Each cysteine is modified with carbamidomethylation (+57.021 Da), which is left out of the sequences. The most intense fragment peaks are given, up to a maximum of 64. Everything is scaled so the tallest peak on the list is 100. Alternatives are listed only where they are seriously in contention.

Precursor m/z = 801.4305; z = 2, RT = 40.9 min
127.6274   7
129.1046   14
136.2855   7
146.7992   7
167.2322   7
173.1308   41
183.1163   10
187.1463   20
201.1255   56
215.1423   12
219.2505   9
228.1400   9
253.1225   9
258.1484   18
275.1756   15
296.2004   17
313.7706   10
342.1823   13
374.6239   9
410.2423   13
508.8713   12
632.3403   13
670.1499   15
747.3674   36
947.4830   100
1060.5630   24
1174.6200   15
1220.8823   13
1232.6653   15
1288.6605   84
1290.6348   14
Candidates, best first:
1. VTIGGNLSLDEDIQK, probability 90%
Modifications: none | Theoretical neutral mass: 1600.8308 Da | Precursor error: +9.8 ppm | Share of listed intensity explained: 79% | Cleavages seen: 8 of 14 | Protein match: Sterile alpha motif domain-containing protein 7 (SAMD7, Q7Z3H4) | Location: 312-326 | Species: Homo sapiens | Order not fixed by the main ion series: V1-T2, S8-L9, E11-I13, Q14-K15
Fragment annotation:
275.1756	y2
632.3403	y5
747.3674	y6
947.4830	y8
1060.5630	y9
1174.6200	y10
1288.6605	y12
201.1255	b2
129.1046	y1-H2O
258.1484	y2-NH3
183.1163	b2-H2O
296.2004	b3-H2O
410.2423	b5-H2O
173.1308	a2
187.1463	internal TI-CO
215.1423	internal TI
228.1400	internal NL
342.1823	internal IGGN

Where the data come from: Biological source: Homo sapiens. Fragmentation: HCD.